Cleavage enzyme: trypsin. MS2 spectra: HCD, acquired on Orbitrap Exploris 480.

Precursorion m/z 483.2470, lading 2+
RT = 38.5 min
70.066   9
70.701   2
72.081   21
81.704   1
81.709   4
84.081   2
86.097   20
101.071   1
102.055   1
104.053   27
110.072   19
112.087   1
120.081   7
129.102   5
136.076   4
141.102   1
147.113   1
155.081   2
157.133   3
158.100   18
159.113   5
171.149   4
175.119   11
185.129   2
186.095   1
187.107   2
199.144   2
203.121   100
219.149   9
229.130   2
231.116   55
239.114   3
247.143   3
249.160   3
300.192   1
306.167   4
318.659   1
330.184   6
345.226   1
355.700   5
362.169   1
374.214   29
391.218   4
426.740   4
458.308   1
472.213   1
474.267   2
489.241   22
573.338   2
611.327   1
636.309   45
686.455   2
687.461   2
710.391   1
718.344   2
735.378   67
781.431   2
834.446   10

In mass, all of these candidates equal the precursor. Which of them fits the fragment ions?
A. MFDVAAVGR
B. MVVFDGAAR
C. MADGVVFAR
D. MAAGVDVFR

B, namely MVVFDGAAR.

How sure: 99%
Labelled peaks: 72.08 -> V immonium, 104.05 -> M immonium, 112.09 -> R-17 immonium, 120.08 -> F immonium, 171.15 -> int VV-28, 175.12 -> y1, 199.14 -> int VV, 203.12 -> a2, 219.15 -> int VF-28, 229.13 -> y2-17, 231.12 -> b2, 247.14 -> int VF, 318.66 -> y6^2+, 330.18 -> b3, 362.17 -> int VFD, 374.21 -> y4, 472.21 -> y5-17, 489.24 -> y5, 636.31 -> y6, 718.34 -> y7-17, 735.38 -> y7, 834.45 -> y8